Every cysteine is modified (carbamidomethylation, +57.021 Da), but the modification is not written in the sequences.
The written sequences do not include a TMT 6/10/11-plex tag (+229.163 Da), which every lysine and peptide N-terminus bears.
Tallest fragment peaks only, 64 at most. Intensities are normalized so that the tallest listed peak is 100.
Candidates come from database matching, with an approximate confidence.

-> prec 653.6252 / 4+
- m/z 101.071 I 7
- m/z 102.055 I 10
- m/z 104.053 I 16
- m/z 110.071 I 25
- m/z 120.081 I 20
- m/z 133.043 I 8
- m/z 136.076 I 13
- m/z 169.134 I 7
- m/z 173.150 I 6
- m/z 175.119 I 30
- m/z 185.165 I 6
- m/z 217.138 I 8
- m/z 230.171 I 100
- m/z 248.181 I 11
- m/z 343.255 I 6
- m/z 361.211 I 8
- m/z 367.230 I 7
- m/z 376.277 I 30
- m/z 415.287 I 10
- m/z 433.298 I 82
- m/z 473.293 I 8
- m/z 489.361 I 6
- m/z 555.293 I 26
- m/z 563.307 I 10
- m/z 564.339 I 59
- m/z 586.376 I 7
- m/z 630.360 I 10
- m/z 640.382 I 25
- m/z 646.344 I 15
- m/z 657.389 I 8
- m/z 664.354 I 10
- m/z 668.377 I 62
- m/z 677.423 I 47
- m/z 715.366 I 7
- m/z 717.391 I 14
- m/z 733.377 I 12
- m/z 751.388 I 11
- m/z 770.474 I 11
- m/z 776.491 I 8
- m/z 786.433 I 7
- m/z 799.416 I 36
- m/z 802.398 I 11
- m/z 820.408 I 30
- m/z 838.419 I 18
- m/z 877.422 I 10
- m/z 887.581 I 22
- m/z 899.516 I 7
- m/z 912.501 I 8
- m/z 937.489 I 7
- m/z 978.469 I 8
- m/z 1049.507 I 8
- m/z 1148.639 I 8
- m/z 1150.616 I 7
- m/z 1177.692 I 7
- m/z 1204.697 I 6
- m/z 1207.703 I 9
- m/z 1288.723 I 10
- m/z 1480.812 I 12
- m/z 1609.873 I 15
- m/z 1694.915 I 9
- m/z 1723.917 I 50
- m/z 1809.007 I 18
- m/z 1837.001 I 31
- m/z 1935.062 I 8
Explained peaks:
101.071: imm Q
102.055: imm E
104.053: imm M
230.171: tag ion
361.211: b1
376.277: y1
415.287: y2-H2O
433.298: y2
563.307: b3
564.339: y3
646.344: b4-H2O
657.389: GKQN internal
664.354: b4
677.423: y4
733.377: b5-H2O
751.388: b5
776.491: y5
820.408: b6-H2O
838.419: b6
937.489: b7
1480.812: b10
1935.062: b14
Rank 1: MTTTSSVEGKQNLVIMGK [0.99]
Modifications: only the fixed ones
Elemental formula: C104[13C]12H202N25[15N]3O34S2
Theoretical neutral mass: 2610.4693 Da
Error: +0.9 ppm
Explained intensity: 46%
Bond coverage: 12 of 17
Source protein: Dihydrofolate reductase (DHFR, P00374)
Protein positions: 38-55

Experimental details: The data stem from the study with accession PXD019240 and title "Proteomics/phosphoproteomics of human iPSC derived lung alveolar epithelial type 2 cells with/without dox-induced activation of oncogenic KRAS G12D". The sample was taken from Homo sapiens. Conditions of this sample: strain: iPSC line with NKX2-1 GFP and SFTPC tdTomato reporters; material: iPSC-derived alveolar epithelial type 2 cells; genotype: doxycycline-inducible KRAS G12D in AAVS1; extract: whole proteome; tmt mix: doxycycline vs vehicle. Protease for the digest: trypsin. Instrument used: Q Exactive HF-X. The software merged each recognised isotope cluster into one peak at charge 1.